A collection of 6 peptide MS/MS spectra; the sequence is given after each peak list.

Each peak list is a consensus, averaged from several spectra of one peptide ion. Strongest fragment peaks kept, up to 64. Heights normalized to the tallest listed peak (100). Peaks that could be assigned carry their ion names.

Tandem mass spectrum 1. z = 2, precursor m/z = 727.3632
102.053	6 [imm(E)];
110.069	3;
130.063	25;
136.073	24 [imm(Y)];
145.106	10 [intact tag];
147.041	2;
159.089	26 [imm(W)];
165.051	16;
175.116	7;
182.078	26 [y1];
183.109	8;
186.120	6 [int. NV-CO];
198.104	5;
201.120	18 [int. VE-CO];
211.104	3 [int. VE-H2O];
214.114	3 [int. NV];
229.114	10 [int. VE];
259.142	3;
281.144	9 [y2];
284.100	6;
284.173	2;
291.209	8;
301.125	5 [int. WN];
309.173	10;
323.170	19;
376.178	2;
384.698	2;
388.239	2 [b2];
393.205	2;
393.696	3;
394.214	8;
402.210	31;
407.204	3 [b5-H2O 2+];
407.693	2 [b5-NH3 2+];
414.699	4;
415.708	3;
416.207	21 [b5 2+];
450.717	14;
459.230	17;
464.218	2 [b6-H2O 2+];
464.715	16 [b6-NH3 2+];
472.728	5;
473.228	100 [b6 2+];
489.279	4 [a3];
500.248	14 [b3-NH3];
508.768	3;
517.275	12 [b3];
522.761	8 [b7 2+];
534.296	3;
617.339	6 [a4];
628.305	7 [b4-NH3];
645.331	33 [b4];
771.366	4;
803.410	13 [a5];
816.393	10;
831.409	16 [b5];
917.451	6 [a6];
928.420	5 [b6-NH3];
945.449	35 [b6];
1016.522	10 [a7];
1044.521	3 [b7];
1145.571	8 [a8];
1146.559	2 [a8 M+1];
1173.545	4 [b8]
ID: (+144.10)-RSEQWNVEVY
Confidence: very strong

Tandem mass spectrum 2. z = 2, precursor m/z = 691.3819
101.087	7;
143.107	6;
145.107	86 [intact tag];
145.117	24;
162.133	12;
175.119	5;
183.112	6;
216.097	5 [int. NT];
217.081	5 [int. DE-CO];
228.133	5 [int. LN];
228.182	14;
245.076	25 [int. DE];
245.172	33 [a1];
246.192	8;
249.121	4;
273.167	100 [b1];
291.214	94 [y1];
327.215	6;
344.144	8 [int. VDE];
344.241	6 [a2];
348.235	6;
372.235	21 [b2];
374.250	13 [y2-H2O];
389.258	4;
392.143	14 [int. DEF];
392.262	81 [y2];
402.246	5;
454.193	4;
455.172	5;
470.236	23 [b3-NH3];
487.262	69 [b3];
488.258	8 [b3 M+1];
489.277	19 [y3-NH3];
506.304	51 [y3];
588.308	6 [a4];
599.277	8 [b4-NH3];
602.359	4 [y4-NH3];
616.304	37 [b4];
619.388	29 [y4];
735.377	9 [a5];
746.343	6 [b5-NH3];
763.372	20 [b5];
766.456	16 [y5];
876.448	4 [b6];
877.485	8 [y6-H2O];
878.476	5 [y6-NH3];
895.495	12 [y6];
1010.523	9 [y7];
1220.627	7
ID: (+144.10)-QVDEFLNTK(+144.10)
Confidence: very strong

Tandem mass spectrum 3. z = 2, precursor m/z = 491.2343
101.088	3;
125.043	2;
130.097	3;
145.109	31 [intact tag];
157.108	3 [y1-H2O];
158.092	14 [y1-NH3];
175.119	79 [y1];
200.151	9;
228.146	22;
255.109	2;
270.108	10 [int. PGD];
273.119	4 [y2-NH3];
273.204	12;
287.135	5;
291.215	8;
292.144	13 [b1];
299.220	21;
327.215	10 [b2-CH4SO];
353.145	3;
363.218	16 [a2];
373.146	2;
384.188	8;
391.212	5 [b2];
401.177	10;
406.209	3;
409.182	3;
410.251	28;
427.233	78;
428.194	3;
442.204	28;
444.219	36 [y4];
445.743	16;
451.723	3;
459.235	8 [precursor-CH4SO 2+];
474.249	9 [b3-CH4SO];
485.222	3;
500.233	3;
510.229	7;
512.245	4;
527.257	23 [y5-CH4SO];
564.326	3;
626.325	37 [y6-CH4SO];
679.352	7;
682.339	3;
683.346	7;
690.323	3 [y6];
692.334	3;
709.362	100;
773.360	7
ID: (+144.10)-M(+15.99)VM(+15.99)PGDR
Confidence: very strong

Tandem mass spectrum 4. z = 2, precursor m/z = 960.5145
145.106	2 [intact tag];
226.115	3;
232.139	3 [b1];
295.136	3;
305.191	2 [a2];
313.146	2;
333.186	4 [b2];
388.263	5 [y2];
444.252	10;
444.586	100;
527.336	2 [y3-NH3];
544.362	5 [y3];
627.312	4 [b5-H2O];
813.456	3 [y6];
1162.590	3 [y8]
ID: (+144.10)-STPQSIWYGPDRPK(+144.10)
Confidence: strong

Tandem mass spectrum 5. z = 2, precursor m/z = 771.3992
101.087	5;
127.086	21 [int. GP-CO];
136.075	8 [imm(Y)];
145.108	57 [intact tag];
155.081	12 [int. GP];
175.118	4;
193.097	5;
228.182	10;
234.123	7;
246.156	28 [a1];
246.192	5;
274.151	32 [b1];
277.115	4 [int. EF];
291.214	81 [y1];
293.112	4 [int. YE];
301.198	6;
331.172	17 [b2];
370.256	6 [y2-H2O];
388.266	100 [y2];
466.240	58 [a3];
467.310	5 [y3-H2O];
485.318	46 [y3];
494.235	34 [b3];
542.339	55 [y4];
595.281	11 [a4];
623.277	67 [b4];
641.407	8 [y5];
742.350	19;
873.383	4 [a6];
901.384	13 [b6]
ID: (+144.10)-EGYEFMVGPPK(+144.10)
Confidence: very strong

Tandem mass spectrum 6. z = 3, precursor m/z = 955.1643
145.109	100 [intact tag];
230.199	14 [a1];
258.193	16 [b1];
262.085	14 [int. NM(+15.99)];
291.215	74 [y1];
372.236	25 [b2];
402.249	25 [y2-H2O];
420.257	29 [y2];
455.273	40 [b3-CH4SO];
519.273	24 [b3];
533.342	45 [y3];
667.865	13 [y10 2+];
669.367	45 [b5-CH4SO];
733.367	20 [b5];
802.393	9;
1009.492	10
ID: (+144.10)-INM(+15.99)VDLPLGATEDRVC(+57.02)GTIDIEK(+144.10)
Confidence: strong

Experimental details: Species sampled: Arabidopsis thaliana. Which fragmentation method? HCD.